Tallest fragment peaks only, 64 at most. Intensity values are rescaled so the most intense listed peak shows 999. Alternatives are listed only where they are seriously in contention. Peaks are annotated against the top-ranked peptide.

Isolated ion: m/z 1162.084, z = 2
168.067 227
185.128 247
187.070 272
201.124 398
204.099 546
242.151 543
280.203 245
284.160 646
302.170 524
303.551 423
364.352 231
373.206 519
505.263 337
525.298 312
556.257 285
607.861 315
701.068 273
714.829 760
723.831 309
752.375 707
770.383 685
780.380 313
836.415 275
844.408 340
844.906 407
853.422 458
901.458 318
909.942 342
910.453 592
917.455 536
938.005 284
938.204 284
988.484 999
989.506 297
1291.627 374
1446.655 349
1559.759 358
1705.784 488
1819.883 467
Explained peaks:
m/z 185.13: internal-LA
m/z 187.07: y2-NH3
m/z 201.12: internal-SL
m/z 204.10: y2
m/z 242.15: internal-LQ
m/z 284.16: internal-ITS-H2O
m/z 302.17: internal-ITS
m/z 373.21: internal-TSLA
m/z 505.26: y5
m/z 556.26: b5
m/z 723.83: b14-H2O 2+
m/z 752.38: b7-H2O
m/z 770.38: b7
m/z 780.38: b15-H2O 2+
m/z 844.41: b16-H2O 2+
m/z 844.91: b16-NH3 2+
m/z 853.42: b16 2+
m/z 901.46: b17-NH3 2+
m/z 909.94: b17 2+
m/z 917.46: b8
m/z 988.48: b9
m/z 1446.66: b14-H2O
m/z 1559.76: b15-H2O
m/z 1705.78: b16
Putative peptide: FAAEHTIFASNTSSLQITSLAN
Probability correct: 90%
Chemical formula: C102H159N27O35
Calculated mass: 2322.1492 Da
Explained intensity: 67%
Backbone bonds with an ion: 7 of 21
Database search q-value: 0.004
Neutral mass: 2322.153 Da
Specificity: one end was not made by the enzyme
Order taken from the database: F1-H5, T6-I7, S10-Q16, T18-L20, A21-N22

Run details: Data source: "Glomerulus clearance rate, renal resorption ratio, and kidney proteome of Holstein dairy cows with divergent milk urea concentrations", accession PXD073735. Sample source (organism): Bos taurus. Sample conditions: strain: German Holstein; material: kidney cortex and medulla; medium: total mixed ration, 15% crude protein. Protease: trypsin. The instrument used was Q Exactive HF.